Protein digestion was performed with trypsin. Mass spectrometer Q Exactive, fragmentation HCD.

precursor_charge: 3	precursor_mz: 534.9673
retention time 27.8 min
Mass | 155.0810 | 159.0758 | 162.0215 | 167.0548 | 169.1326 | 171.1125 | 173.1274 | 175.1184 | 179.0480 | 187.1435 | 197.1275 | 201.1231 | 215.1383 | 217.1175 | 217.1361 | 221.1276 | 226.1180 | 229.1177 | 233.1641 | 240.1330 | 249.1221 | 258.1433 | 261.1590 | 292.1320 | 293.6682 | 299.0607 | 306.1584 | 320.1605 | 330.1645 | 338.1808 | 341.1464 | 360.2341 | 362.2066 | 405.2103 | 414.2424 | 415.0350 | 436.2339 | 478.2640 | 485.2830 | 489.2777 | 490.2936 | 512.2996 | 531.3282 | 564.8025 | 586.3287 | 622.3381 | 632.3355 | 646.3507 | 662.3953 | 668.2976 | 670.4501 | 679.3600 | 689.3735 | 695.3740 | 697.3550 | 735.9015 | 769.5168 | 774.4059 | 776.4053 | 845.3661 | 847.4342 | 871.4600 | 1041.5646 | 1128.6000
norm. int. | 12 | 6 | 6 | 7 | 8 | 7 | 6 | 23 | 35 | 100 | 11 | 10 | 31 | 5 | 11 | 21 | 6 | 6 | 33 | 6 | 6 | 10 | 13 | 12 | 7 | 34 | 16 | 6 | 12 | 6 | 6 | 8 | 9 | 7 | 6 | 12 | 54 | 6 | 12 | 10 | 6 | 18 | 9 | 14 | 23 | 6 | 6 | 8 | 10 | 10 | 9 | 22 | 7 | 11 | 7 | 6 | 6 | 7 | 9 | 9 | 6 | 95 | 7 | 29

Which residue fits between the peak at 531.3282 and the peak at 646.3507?
Observed difference: 115.0225. Matching residue: aspartate (D). Residue mass: 115.0269.

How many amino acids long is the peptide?
Its length is 14 residues.

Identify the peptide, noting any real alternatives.
TIFISGLPQDVKER (high)

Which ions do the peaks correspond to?
| m/z | ion |
|---|---|
| 171.11 | int(GL) |
| 173.13 | int(IS-CO) |
| 175.12 | y1 |
| 187.14 | a2 |
| 197.13 | b2-H2O |
| 201.12 | int(IS) |
| 215.14 | b2 |
| 226.12 | int(PQ) |
| 233.16 | int(IF-CO) |
| 240.13 | int(KE-H2O) |
| 258.14 | int(KE) |
| 261.16 | int(IF) |
| 341.15 | int(PQD) |
| 362.21 | b3 |
| 405.21 | int(FISG) |
| 414.24 | y3-H2O |
| 436.23 | y7++ |
| 531.33 | y4 |
| 564.80 | y10++ |
| 646.35 | y5 |
| 774.41 | y6 |
| 871.46 | y7 |
| 1041.56 | y9 |
| 1128.60 | y10 |

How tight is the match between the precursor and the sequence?
The m/z calculates to 534.9665, so the error is +1.5 ppm.

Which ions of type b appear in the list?
b2 and b3.

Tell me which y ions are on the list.
y1, y4, y5, y6, y7, y9 and y10.